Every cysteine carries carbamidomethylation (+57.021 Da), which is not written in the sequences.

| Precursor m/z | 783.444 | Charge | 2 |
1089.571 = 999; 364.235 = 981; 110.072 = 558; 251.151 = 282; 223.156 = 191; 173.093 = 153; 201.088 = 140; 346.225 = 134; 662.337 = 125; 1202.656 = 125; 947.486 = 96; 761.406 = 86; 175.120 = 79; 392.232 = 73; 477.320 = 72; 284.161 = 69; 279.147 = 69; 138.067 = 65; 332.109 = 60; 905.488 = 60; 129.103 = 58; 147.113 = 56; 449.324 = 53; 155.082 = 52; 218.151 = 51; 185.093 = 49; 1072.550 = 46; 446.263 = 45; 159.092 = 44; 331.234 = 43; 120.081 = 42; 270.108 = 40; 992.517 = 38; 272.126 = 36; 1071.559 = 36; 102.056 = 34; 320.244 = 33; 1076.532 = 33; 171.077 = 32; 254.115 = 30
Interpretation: ILHLPSPVTAQAYR (90%)
Modifications: none | Theoretical neutral mass: 1564.8726 Da | Backbone bonds with an ion: 5 of 13 | Residues whose order the peaks leave open: I1-H3, P7-Y13
Fragment ions:
- 110.07: imm(H)
- 155.08: int(TA-H2O)
- 173.09: int(TA)
- 175.12: y1+
- 185.09: int(PS)
- 223.16: int(LH-CO)
- 251.15: int(LH)
- 284.16: int(SPV)
- 346.23: b3-H2O+
- 364.24: b3+
- 449.32: a4+
- 477.32: b4+
- 905.49: y8+
- 992.52: y9+
- 1071.56: y10-H2O+
- 1072.55: y10-NH3+
- 1089.57: y10+
- 1202.66: y11+

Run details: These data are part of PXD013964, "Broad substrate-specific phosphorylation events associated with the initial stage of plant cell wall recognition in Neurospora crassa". The sample was taken from Neurospora crassa. Recorded for this sample: strain: FGSC 2489; genotype: wild type; medium: Vogel's salts, pre-grown on 2% sucrose; treatment: cellobiose; dose: 0.5%; time: 2 minute. For digestion, trypsin was used. Acquisition instrument: Q Exactive.